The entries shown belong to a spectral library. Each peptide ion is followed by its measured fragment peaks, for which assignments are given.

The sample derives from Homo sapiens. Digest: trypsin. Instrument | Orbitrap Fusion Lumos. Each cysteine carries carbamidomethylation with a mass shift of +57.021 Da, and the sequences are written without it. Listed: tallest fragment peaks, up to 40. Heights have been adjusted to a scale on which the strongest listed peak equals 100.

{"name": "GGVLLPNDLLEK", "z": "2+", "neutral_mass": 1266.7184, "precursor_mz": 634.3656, "Mz": [120.080, 129.102, 136.075, 147.112, 169.133, 175.118, 178.218, 186.123, 199.180, 211.144, 214.118, 215.139, 227.176, 228.134, 243.132, 282.181, 299.207, 300.153, 327.130, 327.202, 341.217, 385.245, 389.236, 395.265, 402.242, 412.291, 414.725, 440.215, 440.285, 501.316, 525.297, 553.301, 682.337, 728.442, 731.402, 828.446, 856.498, 941.527, 1026.602, 1054.612], "intensity": [6, 6, 6, 7, 4, 4, 11, 8, 9, 4, 28, 3, 4, 5, 5, 9, 15, 6, 9, 28, 6, 3, 3, 4, 4, 9, 7, 9, 4, 4, 3, 6, 7, 9, 5, 100, 10, 24, 19, 7], "annotation": ["", "y1-18", "", "y1", "", "", "", "a3", "int(LL-28)", "int(LP)", "b3", "", "int(LL)", "", "", "", "a4", "", "int(PND)", "b4", "", "", "y3", "", "", "a5", "y7^2+", "int(LPND)", "b5", "", "", "", "int(PNDLLE)", "", "", "y7", "", "y8", "", "y9"]}
ID confidence: almost certain, 99%

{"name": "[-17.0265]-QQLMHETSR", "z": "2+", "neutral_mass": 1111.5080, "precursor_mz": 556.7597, "Mz": [110.071, 129.102, 147.112, 155.092, 175.118, 185.164, 240.096, 246.183, 253.092, 266.123, 294.181, 311.137, 315.154, 324.130, 325.186, 326.174, 341.156, 353.182, 363.198, 380.675, 387.186, 415.890, 445.746, 452.184, 463.264, 492.240, 498.776, 539.278, 547.773, 593.286, 621.283, 629.299, 660.403, 684.284, 750.317, 760.338, 770.444, 788.459, 790.454, 899.561], "intensity": [68, 26, 15, 9, 24, 14, 31, 11, 12, 14, 30, 10, 54, 40, 15, 10, 14, 56, 25, 24, 11, 10, 16, 18, 63, 67, 12, 11, 21, 17, 20, 100, 79, 10, 14, 44, 14, 86, 11, 16], "annotation": ["imm. H", "", "", "", "y1", "", "b2", "", "", "", "", "", "y5^2+", "", "a3", "", "", "b3", "y3", "y6^2+", "", "", "", "", "", "y4", "", "", "", "a5", "b5", "y5", "", "", "b6", "y6", "", "", "", ""]}
ID confidence: almost certain, 99%